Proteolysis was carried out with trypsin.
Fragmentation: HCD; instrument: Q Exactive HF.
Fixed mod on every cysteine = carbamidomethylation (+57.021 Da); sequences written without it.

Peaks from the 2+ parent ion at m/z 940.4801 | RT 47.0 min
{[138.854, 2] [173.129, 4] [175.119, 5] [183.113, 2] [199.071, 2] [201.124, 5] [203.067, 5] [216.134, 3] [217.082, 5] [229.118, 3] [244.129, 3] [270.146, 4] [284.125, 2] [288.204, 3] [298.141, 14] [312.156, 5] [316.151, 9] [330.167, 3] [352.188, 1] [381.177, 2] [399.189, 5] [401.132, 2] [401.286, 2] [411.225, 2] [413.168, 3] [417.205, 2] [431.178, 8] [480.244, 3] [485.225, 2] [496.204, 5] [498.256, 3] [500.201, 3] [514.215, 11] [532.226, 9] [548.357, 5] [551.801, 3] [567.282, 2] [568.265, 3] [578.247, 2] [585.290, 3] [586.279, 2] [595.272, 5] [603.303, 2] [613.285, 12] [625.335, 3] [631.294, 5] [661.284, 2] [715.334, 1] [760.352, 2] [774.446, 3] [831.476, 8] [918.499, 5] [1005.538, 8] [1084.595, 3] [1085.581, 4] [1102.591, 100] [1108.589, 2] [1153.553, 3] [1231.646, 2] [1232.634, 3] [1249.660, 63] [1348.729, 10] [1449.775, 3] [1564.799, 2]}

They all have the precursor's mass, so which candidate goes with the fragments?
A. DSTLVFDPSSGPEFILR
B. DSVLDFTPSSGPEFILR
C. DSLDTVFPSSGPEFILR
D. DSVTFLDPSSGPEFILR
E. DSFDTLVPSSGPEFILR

C, which is DSLDTVFPSSGPEFILR. b and y ions matched to peaks: 12 for A, 11 for B, 20 for C, 11 for D and 11 for E.

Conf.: very high
Labelled peaks: {"173.129": "internal SL-28", "175.119": "y1", "183.113": "internal SL-18", "199.071": "internal DT-18", "201.124": "internal SL", "203.067": "b2", "217.082": "internal DT", "229.118": "internal LD", "284.125": "internal GPE", "288.204": "y2", "298.141": "b3-18", "312.156": "internal LDT-18", "316.151": "b3", "330.167": "internal LDT", "401.286": "y3", "413.168": "b4-18", "431.178": "b4", "514.215": "b5-18", "532.226": "b5", "548.357": "y4", "551.801": "y10(2+)", "603.303": "a6", "613.285": "b6-18", "625.335": "y11(2+)", "631.294": "b6", "760.352": "b7-18", "774.446": "y6", "831.476": "y7", "918.499": "y8", "1005.538": "y9", "1102.591": "y10", "1231.646": "y11-18", "1232.634": "y11-17", "1249.660": "y11", "1348.729": "y12", "1449.775": "y13", "1564.799": "y14"}